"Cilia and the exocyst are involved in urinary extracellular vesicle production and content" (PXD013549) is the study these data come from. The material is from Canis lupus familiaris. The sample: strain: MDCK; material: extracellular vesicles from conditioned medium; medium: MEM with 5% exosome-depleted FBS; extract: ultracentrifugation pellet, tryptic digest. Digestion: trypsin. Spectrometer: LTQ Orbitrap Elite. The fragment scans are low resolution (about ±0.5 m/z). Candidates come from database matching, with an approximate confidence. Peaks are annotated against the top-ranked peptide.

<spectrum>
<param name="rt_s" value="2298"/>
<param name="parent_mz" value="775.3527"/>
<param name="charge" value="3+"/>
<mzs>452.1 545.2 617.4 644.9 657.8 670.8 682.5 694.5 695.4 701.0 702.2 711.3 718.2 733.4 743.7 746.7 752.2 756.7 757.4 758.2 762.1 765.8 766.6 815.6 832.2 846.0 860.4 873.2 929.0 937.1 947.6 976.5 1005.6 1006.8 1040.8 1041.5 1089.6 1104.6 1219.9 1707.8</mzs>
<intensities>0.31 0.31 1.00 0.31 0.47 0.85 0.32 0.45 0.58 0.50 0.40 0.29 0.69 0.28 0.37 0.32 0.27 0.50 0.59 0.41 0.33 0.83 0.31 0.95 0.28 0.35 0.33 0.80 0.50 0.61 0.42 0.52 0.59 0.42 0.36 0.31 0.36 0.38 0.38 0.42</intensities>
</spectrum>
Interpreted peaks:
- y5, 617.4
- y15++, 815.6
- y18+++, 670.8
- y16++, 873.2
- y20+++, 718.2
- y17++, 937.1
- y18++, 1005.6
- b6, 695.4
- b9, 976.5
- y19+++, 694.5
- b16, 1707.8
- y8, 947.6
- b10, 1104.6
- y7, 860.4
Potential peptides:
#1 [Carbamidomethyl]-DAAHQDPALQDSASQDPAHHR, probability 0.60
#2 D[Carbamidomethyl]AAHQDPALQDSASQDPAHHR, probability 0.10
Localization is not certain.
Precursor neutral mass: 2323.036 Da